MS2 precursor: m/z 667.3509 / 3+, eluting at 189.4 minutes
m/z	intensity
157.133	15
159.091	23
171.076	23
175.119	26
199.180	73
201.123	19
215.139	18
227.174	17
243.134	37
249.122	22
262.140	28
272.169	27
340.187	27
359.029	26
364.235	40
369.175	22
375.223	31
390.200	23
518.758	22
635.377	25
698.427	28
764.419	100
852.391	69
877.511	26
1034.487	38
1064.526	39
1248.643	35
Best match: ILHPM[+15.9949]DEISAIEFLIDK, 99%
Modified residues: oxidation on M5
Molecular formula: C91H146N20O28S
Calculated monoisotopic mass: 1999.0336 Da
Share of listed intensity explained: 62%
Cleavages seen: 8 of 16
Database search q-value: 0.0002
Protein match: Transcription termination factor Rho (rho, Q9HTV1)
Protein positions: 386-402
Observed mass: 1999.031 Da
Stretches of unproven order: P4-E7, I8-A10, F13-L14, D16-K17
Annotation:
- y6, 764.419
- a2, 199.180
- b7, 852.391
- b3, 364.235
- b9-18, 1034.487
- int. EI, 243.134
- y3, 375.223
- y2, 262.140
- y7, 877.511
- y5, 635.377
- int. IEF, 390.200
- int. IS, 201.123
- int. EI-28, 215.139
- b2, 227.174

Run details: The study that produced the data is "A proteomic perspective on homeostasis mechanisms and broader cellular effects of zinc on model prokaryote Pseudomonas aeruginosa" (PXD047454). Organism(s): Pseudomonas aeruginosa PAO1. Conditions of this sample: material: cells; medium: M9 minimal medium; time: 16 h (mid-log phase). The peptides result from digestion with trypsin. Acquisition instrument: Q Exactive.